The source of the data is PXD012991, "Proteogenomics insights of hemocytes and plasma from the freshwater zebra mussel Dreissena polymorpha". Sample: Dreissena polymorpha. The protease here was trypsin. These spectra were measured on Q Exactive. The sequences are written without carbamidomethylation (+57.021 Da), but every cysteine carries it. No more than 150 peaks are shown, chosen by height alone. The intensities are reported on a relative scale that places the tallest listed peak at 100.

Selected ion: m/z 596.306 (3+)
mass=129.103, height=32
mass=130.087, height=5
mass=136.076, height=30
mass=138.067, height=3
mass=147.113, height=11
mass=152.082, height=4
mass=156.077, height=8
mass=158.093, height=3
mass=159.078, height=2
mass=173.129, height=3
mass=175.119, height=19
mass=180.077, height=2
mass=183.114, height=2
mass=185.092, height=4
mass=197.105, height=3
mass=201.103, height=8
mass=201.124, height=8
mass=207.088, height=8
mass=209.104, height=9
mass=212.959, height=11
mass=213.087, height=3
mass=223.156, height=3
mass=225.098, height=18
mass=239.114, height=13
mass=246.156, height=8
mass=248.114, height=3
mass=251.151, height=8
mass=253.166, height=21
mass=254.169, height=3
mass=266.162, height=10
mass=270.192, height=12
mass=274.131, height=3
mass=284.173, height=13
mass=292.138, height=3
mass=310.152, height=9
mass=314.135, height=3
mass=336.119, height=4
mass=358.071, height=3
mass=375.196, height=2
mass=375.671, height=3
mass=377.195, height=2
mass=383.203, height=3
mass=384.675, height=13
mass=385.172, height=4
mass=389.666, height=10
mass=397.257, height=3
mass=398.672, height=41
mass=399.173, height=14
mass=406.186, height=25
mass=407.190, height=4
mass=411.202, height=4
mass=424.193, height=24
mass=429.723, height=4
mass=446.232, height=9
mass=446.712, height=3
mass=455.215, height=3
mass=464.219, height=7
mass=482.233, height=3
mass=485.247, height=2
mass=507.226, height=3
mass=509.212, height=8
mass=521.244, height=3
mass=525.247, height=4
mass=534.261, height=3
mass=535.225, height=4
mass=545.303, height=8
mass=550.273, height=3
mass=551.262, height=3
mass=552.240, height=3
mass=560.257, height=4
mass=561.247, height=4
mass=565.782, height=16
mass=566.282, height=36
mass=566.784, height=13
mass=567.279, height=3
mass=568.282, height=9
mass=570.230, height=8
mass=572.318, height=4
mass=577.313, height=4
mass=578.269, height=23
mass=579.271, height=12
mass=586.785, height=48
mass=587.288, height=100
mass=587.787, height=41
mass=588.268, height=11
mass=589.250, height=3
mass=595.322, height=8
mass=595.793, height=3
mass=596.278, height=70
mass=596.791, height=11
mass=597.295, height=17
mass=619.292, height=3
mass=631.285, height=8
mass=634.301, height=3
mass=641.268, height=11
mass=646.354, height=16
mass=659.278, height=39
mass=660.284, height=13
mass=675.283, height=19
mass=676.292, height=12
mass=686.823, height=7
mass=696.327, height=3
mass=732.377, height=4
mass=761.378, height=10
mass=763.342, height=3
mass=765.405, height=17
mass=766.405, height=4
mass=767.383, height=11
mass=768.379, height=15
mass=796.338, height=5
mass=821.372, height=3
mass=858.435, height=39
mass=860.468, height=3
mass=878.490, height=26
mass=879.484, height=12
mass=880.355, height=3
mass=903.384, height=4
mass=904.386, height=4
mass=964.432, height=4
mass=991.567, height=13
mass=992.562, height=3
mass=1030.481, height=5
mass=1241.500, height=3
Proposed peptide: HSTFDAHILGSHSLHK
How sure: near certain
Formula: C79H119N25O23; Source protein: Thiaminase-2/PQQC domain-containing protein (DPMN_125119, A0A9D4GTD5); Residues: 9-24; Order not fixed by the main ion series: H1-S2, T3-A6, G10-S13
Annotation: 398.672 b7^2+; 659.278 b6; 129.103 y1-18; 878.490 y8; 225.098 b2; 765.405 y7; 399.173 b7^2+ 13C; 284.173 y2; 660.284 b6 13C; 991.567 y9; 641.268 b6-18; 147.113 y1; 266.162 y2-18; 389.666 b7-18^2+; 207.088 b2-18; 631.285 a6; 570.230 b5-18; 686.823 b13-18^2+; 796.338 b7; 130.087 y1-17; 766.405 y7 13C; 860.468 y8-18; 992.562 y9 13C; 455.215 b8^2+; 383.203 y7^2+; 197.105 a2; 397.257 y3